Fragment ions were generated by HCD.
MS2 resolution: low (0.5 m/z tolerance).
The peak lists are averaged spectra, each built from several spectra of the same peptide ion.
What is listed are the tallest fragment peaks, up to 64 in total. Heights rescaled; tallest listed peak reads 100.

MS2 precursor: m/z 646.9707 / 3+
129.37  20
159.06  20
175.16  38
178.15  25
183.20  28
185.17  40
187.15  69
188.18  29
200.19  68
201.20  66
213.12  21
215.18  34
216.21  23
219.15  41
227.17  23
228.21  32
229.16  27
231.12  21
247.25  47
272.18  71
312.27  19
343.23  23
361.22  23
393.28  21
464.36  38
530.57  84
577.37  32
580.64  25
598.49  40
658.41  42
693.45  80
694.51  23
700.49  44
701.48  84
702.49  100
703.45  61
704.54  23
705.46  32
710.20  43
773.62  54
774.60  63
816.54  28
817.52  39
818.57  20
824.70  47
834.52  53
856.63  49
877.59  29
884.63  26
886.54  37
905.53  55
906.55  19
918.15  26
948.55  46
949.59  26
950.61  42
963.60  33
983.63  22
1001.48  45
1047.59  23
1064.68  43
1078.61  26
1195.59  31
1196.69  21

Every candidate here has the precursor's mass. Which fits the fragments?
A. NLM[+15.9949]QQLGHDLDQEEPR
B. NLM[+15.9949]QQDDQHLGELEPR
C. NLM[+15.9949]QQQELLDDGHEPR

Chosen: A (NLM[+15.9949]QQLGHDLDQEEPR).

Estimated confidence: 0.99
Ions assigned:
- y(1), 175.16
- a(2), 200.19
- b(2), 228.21
- y(2), 272.18
- y(4), 530.57
- y(10)(2+), 598.49
- y(5), 658.41
- b(12)(2+), 705.46
- y(6), 773.62
- b(14)(2+), 834.52
- y(14)(2+), 856.63
- y(7), 886.54
- y(8), 1001.48
- y(10), 1195.59
- y(10) isotope, 1196.69